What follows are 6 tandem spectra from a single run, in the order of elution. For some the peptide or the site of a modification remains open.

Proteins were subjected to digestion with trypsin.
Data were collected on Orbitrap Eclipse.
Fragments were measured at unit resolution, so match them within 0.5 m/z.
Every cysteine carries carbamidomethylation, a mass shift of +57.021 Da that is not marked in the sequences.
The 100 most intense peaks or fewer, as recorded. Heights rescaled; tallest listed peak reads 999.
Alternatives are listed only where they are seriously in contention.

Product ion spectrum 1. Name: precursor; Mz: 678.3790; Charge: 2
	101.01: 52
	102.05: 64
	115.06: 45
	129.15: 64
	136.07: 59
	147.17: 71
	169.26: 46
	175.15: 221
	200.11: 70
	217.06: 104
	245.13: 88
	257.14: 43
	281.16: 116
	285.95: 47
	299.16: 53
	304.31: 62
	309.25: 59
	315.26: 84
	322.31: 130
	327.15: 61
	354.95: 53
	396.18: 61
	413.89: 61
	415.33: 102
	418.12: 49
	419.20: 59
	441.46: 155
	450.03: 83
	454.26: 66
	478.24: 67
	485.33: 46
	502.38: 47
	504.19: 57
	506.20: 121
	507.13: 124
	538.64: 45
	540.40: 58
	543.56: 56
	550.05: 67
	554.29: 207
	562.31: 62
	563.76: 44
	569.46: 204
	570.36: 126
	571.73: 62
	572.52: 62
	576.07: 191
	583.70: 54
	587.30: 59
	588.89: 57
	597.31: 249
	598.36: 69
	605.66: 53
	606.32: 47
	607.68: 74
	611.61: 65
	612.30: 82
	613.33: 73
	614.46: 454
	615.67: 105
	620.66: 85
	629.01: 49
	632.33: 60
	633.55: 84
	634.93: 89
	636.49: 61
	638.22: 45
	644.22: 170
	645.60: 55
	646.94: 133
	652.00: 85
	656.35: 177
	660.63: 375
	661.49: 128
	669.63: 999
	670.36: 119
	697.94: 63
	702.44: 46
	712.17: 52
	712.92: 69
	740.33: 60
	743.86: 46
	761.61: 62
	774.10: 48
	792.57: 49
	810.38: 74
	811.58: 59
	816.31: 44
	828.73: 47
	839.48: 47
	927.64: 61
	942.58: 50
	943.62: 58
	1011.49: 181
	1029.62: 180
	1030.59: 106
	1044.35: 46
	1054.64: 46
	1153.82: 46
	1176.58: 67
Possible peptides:
1) VIISNSAYGKFR selected as M+1 (prob. 0.99)
Molecular formula: C62H99N17O17
Peak assignments: y1 = 175.15; y2 = 322.31; y4 = 507.13; y5 = 670.36; y8 = 942.58; y9 = 1029.62; b6 = 614.46; y2-H2O = 304.31; y9-H2O = 1011.49; b6-NH3 = 597.31; Imm-Y = 136.07; b6-NH3 13C = 598.36; y9 13C = 1030.59

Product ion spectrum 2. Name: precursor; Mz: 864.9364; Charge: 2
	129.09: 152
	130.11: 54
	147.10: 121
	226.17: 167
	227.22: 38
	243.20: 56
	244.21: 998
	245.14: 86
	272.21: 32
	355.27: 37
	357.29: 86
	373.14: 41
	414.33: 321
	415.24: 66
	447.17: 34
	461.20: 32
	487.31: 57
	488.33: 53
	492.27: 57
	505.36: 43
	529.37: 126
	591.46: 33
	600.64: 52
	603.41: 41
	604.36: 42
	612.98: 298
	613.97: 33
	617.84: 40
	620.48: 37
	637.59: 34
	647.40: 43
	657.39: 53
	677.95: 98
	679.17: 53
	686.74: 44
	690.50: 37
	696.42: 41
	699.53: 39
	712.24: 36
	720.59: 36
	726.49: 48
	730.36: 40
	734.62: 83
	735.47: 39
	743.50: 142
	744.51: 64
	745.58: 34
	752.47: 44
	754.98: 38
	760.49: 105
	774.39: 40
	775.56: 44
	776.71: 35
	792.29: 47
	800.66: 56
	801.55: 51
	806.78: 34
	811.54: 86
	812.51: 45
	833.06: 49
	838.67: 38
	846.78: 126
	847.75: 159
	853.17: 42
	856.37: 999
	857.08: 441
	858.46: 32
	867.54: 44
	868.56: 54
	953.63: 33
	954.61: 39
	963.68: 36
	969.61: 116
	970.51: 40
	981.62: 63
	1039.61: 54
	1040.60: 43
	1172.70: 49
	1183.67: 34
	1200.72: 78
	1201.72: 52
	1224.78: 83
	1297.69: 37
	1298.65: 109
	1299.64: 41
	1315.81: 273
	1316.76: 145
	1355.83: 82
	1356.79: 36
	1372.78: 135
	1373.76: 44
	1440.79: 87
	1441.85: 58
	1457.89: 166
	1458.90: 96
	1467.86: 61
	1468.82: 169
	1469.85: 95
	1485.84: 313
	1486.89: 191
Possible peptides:
1) QNFDVRPQSGAN[Deamidated]GLPK (prob. 0.99)
Molecular formula: C74H117N23O25
Peak assignments: y1 = 147.10; y2 = 244.21; y3 = 357.29; y4 = 414.33; y5 = 529.37; y7 = 657.39; y10 = 969.61; y12 = 1224.78; y12²⁺ = 612.98; y14 = 1486.89; b2 = 243.20; b4 = 505.36; b5 = 604.36; b6 = 760.49; b11 = 1200.72; b12 = 1315.81; b13 = 1372.78; b14 = 1485.84; y8-H2O = 726.49; b2-NH3 = 226.17; b4-H2O = 487.31; b11-NH3 = 1183.67; b12-H2O = 1297.69; b12-NH3 = 1298.65; b14-H2O = 1467.86; a11 = 1172.70; b6-NH3 or b14²⁺ = 743.50; b14-NH3 or y14-H2O = 1468.82; parent-H2O²⁺ = 856.37; y4 13C = 415.24; y10 13C = 970.51; b11 13C = 1201.72; b12-NH3 13C = 1299.64; b12 13C = 1316.76; b13 13C = 1373.76

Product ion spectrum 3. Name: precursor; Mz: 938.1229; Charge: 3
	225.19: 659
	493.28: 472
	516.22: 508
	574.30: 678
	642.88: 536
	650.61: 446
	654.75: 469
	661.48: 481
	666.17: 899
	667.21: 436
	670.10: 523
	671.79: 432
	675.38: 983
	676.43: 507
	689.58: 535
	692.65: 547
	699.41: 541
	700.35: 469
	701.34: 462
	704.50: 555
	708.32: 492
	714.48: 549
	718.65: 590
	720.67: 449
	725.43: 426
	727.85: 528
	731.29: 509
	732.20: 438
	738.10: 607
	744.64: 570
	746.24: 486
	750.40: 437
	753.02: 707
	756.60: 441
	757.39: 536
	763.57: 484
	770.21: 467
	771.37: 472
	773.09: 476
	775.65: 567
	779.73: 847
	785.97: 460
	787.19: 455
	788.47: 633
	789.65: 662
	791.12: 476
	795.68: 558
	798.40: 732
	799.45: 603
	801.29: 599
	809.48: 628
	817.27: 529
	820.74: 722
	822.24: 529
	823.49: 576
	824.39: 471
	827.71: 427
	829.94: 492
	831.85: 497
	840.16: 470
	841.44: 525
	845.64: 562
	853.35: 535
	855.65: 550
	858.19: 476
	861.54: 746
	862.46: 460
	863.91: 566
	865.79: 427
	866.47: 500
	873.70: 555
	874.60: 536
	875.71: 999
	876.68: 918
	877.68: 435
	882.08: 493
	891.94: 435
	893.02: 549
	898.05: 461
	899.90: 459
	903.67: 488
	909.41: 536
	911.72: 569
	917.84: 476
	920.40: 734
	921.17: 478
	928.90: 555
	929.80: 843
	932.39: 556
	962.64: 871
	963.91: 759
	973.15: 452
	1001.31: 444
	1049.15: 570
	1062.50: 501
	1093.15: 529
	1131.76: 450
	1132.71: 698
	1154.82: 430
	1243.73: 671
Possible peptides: not identified

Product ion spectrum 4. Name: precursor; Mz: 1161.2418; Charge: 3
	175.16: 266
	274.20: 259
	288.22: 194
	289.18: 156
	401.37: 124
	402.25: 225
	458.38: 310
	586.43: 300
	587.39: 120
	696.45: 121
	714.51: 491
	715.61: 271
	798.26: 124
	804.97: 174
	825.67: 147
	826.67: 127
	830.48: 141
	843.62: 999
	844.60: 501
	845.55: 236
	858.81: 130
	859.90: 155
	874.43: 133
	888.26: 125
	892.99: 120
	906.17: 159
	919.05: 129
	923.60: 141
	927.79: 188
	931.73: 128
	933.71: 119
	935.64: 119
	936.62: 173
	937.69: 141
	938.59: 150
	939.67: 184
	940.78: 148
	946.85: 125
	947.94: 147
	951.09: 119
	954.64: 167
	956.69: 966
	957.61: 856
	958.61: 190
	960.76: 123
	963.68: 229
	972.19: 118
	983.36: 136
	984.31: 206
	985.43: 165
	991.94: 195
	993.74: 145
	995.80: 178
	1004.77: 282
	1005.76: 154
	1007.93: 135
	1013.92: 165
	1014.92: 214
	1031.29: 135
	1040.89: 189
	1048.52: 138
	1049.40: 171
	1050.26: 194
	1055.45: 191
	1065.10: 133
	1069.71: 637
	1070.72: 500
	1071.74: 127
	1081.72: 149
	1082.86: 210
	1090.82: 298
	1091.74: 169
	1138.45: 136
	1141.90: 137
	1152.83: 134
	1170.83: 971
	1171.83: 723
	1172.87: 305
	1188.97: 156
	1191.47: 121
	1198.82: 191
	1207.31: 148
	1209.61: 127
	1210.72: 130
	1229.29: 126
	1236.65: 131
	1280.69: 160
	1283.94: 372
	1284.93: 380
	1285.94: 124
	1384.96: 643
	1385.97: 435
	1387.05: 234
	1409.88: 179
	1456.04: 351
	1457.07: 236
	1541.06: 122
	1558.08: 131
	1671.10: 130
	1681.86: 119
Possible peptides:
1) LCQPEGIHICDGTEAENTATLTLLEQQGLIR selected as M+1 (prob. 0.75)
2) LCQPEGIHICDGTEAEN[Deamidated]TATLTLLEQQGLIR (prob. 0.10)
A deamidated peptide is hard to tell from a heavier isotope of the unmodified one.
Peak assignments, taking the likeliest candidate: y1 = 175.16; y2 = 288.22; y3 = 401.37; y4 = 458.38; y5 = 586.43; y6 = 714.51; y7 = 843.62; y8 = 956.69; y9 = 1069.71; y10 = 1170.83; y11 = 1283.94; y12 = 1384.96; y13 = 1456.04; y15 = 1671.10; b2 = 274.20; b3 = 402.25; b8 = 935.64; b15 = 1681.86; b16²⁺ = 906.17; b19²⁺ = 1049.40; b28²⁺ = 1541.06; y8-NH3 = 939.67; y5 13C = 587.39; y6 13C = 715.61; y7 13C = 844.60; y9 13C = 1070.72; y10 13C = 1171.83; y12 13C = 1385.97; y13 13C = 1457.07

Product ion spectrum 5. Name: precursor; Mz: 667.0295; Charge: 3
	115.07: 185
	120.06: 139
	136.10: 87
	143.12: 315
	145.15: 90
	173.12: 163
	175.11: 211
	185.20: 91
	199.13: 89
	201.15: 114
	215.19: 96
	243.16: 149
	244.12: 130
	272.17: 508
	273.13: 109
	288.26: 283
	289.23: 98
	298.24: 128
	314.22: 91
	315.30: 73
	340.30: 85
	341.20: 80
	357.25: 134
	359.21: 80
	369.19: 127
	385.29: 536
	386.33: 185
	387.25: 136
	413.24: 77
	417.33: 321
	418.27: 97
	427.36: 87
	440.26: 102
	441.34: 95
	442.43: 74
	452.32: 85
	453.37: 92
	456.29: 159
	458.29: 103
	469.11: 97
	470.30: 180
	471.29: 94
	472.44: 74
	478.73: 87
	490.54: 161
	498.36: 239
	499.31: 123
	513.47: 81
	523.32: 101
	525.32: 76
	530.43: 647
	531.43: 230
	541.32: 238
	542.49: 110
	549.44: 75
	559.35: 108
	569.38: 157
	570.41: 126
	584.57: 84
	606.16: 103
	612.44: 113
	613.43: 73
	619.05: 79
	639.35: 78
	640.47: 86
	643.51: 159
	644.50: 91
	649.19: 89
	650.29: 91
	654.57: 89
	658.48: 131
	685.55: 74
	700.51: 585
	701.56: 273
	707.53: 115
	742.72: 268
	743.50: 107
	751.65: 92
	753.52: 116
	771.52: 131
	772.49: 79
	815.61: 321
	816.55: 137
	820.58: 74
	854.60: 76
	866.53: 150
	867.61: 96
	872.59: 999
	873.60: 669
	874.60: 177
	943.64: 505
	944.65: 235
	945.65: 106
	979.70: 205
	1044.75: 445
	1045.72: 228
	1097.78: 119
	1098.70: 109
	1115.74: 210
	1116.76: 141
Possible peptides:
1) AAELIAN[Deamidated]SLATAGDGLIELR (prob. 0.90)
Molecular formula: C86H147N23O31
Peak assignments: y1 = 175.11; y2 = 288.26; y3 = 417.33; y4 = 530.43; y5 = 643.51; y6 = 700.51; y7 = 815.61; y8 = 872.59; y9 = 943.64; y10 = 1044.75; y11 = 1115.74; y13²⁺ = 658.48; y15²⁺ = 751.65; b2 = 143.12; b3 = 272.17; b4 = 385.29; b5 = 498.36; b6 = 569.38; b8 = 771.52; y8-H2O = 854.60; y11-H2O²⁺ = 549.44; b9-H2O = 866.53; a4 = 357.25; b4 13C = 386.33; y3 13C = 418.27; y4 13C = 531.43; y6 13C = 701.56; b8 13C = 772.49; y7 13C = 816.55; b9-H2O 13C = 867.61; y8 13C = 873.60; y9 13C = 944.65; y10 13C = 1045.72; y11 13C = 1116.76

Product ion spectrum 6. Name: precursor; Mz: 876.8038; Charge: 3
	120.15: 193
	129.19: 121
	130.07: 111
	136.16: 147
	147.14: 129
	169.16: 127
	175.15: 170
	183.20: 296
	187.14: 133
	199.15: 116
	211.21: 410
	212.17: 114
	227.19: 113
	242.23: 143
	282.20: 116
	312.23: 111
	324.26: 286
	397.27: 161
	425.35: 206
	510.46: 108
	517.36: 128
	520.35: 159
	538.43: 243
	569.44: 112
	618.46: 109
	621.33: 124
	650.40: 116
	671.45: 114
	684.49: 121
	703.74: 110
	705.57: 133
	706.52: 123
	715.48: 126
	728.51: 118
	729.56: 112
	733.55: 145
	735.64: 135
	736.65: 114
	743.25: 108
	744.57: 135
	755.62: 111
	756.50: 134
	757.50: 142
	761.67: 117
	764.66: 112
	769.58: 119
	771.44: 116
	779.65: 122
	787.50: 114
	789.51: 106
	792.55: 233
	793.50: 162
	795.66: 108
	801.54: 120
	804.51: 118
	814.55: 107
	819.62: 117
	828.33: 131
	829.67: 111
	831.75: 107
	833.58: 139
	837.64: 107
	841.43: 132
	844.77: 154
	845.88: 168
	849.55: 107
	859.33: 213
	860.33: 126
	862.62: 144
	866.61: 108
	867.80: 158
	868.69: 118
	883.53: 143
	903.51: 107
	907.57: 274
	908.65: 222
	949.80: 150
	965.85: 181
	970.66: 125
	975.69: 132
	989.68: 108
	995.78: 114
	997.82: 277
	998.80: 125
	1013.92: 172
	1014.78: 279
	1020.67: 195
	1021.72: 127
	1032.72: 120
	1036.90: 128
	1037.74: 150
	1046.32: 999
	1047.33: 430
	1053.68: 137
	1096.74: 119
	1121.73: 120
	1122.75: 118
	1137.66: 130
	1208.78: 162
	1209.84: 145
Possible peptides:
1) LTPLLPPPLTDM[Oxidation]DSTLDSSTGSLLK (prob. 0.90)
Molecular formula: C115H194N26O41S
Peak assignments: y1 = 147.14; y5 = 517.36; y6 = 618.46; y7 = 705.57; y8 = 792.55; y9 = 907.57; y10 = 1020.67; y11 = 1121.73; y12 = 1208.78; y19²⁺ = 997.82; y20²⁺ = 1046.32; b3 = 312.23; b4 = 425.35; b5 = 538.43; b8 = 829.67; y1-H2O = 129.19; y2-H2O = 242.23; y10 13C = 1021.72; y12 13C = 1209.84